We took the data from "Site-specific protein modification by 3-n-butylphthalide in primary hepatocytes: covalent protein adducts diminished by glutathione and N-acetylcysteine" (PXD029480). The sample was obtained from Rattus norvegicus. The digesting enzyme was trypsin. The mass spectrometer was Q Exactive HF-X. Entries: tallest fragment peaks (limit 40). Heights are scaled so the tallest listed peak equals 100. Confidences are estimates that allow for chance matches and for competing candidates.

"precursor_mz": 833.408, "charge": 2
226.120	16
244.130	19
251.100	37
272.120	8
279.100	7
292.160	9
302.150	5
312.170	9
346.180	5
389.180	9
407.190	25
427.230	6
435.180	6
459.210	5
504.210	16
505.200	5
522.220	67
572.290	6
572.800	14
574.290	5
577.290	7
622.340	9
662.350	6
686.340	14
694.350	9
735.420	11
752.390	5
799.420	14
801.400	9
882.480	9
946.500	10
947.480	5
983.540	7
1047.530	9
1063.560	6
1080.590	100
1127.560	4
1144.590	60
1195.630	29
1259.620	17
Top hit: DYKDPTFLNLM[+15.9949]HR (confidence 0.99)
Mods: oxidation on M11
Elemental formula: C74H112N20O22S
Monoisotopic mass: 1664.7981 Da
Backbone bonds with an ion: 9 of 12
Protein: Cytochrome P450 2C11 (Cyp2c11, P08683)
Protein positions: 188-200
Protein's organism: Rattus norvegicus
Specificity: one end was not made by the enzyme
Residues the ladder does not order: D1-Y2, M11-R13
Matched peaks:
ion	m/z
y3	459.210
y4	572.290
y5	686.340
y6	799.420
y7	946.500
y8	1047.530
y9	1144.590
y9++	572.800
y10	1259.620
y11++	694.350
b2	279.100
b3	407.190
b4	522.220
y5-CH4SO	622.340
y6-CH4SO	735.420
y8-CH4SO	983.540
y9-CH4SO	1080.590
y9-NH3	1127.560
b3-H2O	389.180
b4-H2O	504.210
b4-NH3	505.200
a2	251.100
p-CH4SO++	801.400
internal KD	244.130